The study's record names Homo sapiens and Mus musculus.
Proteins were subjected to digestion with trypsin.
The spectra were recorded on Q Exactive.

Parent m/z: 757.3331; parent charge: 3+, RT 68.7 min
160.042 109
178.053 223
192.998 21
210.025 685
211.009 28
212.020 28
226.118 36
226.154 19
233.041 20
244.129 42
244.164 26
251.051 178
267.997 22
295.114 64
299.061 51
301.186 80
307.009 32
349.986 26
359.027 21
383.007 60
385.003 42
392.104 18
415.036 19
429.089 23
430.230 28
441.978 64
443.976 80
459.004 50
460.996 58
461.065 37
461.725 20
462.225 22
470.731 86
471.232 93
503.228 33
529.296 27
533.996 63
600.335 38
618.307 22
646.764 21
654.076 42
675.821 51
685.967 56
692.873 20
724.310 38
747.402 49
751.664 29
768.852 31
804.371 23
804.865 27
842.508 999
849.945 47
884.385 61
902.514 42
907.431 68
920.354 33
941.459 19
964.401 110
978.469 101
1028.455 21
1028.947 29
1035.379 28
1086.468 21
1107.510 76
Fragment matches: 430.23: y4; 724.31: y21 3+; 751.66: precursor-NH3 3+; 920.35: b8
Sequence: VENM[+15.9949]DISDEEEGGAPPPGSPQV, probability 0.45; or VENMDISDEEEGGAPPP[+15.9949]GSPQV, probability 0.10; or other, probability 0.45
Localization is not certain.